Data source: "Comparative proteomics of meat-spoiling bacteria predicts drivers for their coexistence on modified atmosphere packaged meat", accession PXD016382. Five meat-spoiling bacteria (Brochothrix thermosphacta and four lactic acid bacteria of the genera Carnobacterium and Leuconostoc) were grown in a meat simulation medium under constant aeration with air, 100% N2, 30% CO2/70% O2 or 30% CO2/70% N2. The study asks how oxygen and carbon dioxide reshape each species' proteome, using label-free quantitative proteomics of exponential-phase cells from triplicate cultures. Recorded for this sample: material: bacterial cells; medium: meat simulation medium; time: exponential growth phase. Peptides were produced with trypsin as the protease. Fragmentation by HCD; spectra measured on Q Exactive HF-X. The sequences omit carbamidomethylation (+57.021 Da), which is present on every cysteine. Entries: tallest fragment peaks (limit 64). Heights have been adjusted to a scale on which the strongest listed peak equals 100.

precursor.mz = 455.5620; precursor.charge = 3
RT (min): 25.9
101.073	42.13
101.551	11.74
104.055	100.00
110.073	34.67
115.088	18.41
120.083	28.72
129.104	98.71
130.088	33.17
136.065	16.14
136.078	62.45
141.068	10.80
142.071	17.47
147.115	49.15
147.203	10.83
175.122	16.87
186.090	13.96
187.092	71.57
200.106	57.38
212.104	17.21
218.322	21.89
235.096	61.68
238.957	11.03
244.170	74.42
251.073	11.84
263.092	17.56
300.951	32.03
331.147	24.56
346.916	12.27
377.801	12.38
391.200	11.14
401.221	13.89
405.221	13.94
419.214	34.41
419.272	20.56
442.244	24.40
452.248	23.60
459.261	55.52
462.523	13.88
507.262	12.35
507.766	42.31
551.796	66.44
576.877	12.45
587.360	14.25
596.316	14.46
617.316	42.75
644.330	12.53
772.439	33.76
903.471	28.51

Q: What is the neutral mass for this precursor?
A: It is 1363.664 Da, since (m/z − 1.00728) × 3 gives that value.

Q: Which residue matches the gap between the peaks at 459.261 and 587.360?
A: The observed gap, 128.099, agrees with the residue mass of lysine (K), 128.095.

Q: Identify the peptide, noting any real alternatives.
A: MMAQMGQKPSQK
Confidence in the match: 0.99
Could also be: -

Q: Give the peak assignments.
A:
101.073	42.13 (Q immonium)
101.551	11.74 (unassigned)
104.055	100.00 (M immonium)
110.073	34.67 (unassigned)
115.088	18.41 (unassigned)
120.083	28.72 (unassigned)
129.104	98.71 (y1-H2O+)
130.088	33.17 (y1-NH3+)
136.065	16.14 (unassigned)
136.078	62.45 (unassigned)
141.068	10.80 (unassigned)
142.071	17.47 (unassigned)
147.115	49.15 (y1+)
147.203	10.83 (unassigned)
175.122	16.87 (unassigned)
186.090	13.96 (unassigned)
187.092	71.57 (unassigned)
200.106	57.38 (unassigned)
212.104	17.21 (unassigned)
218.322	21.89 (unassigned)
235.096	61.68 (a2+)
238.957	11.03 (unassigned)
244.170	74.42 (unassigned)
251.073	11.84 (unassigned)
263.092	17.56 (b2+)
300.951	32.03 (unassigned)
331.147	24.56 (internal-MAQ)
346.916	12.27 (unassigned)
377.801	12.38 (unassigned)
391.200	11.14 (unassigned)
401.221	13.89 (unassigned)
405.221	13.94 (unassigned)
419.214	34.41 (unassigned)
419.272	20.56 (unassigned)
442.244	24.40 (unassigned)
452.248	23.60 (y8++)
459.261	55.52 (y4+)
462.523	13.88 (unassigned)
507.262	12.35 (unassigned)
507.766	42.31 (y9-NH3++)
551.796	66.44 (y10++)
576.877	12.45 (unassigned)
587.360	14.25 (y5+)
596.316	14.46 (unassigned)
617.316	42.75 (y11++)
644.330	12.53 (unassigned)
772.439	33.76 (y7+)
903.471	28.51 (unassigned)